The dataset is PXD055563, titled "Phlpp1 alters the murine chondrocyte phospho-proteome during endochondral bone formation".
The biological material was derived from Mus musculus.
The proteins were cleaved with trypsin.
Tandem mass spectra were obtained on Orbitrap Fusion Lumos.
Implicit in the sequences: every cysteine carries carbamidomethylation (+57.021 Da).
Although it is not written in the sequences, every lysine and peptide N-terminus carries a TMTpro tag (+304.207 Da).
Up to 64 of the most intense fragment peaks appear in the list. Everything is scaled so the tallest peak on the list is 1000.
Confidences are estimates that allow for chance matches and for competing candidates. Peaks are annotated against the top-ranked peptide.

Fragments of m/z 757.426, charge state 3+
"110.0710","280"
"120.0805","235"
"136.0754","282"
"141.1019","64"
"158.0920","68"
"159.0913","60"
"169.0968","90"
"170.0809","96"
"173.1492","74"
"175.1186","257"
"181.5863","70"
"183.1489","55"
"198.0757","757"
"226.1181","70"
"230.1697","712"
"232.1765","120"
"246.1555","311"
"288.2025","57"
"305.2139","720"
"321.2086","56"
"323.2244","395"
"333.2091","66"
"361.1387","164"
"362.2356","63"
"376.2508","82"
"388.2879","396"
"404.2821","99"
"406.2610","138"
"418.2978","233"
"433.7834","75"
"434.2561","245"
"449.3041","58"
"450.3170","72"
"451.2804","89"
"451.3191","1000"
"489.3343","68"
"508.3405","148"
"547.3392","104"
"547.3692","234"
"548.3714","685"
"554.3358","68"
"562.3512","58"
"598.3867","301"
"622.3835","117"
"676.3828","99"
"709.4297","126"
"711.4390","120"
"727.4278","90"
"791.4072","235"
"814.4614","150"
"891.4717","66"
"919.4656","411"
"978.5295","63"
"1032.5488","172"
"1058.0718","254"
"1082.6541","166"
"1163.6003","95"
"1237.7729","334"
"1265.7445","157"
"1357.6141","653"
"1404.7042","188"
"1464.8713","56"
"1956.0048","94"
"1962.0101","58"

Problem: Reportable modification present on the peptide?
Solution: No modification to report.

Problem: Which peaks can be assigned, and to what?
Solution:
imm F: 120.0805
imm Y: 136.0754
imm W: 159.0913
intact tag: 305.2139
a1: 406.2610
b2 2+: 433.7834
b1: 434.2561
y1: 451.3191
b5 2+: 554.3358
y2: 598.3867
y3: 727.4278
y4: 814.4614
y6: 1163.6003
y9: 1404.7042

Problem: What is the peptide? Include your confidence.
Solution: EKPGSWYSEFK
Reliability: 99%
Other possibilities: none in contention

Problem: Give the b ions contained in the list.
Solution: b1, b2 and b5.

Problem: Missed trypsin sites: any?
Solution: No missed sites.

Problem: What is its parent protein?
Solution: Collagen alpha-1(XI) chain (Col11a1, Q61245), residues 1664 to 1674.

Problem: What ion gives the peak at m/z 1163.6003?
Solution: m/z 1163.6003 = y6; the last 6 residues (WYSEFK), charge 1+.